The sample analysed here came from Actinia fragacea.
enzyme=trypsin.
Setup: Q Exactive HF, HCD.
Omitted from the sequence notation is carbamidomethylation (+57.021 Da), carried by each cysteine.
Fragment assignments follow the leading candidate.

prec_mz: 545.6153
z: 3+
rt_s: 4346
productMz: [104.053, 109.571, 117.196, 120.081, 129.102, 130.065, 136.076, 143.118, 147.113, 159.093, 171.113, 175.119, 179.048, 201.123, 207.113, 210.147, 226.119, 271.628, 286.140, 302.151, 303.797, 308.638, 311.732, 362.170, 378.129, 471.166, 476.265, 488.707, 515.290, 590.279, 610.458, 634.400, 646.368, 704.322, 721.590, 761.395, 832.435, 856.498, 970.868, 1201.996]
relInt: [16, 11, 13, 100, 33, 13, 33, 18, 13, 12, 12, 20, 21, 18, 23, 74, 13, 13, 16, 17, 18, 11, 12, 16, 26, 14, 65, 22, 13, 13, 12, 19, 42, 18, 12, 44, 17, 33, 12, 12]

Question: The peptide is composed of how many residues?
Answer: Residues: 15.

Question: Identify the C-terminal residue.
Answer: The residue is arginine (R).

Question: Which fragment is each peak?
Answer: y(1) (175.119); y(4) (476.265); y(6) (646.368); y(7) (761.395); y(8) (832.435); b(3) (378.129); b(5) (590.279); b(6) (704.322); internal VAD (286.140); internal GIM (302.151); immonium M (104.053); immonium F (120.081)

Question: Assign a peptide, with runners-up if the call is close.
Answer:
#1 FDDIVNVADGIMVAR: near certain, 99%

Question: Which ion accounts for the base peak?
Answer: The annotation at m/z 120.081 is immonium F, which stands for the immonium ion of phenylalanine.

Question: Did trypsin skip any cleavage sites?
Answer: It has none.

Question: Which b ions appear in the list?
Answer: b3, b5 and b6.

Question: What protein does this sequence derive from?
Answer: Pyruvate kinase (LOC116300021, A0A6P8I9C5, Actinia tenebrosa), residues 278 to 292.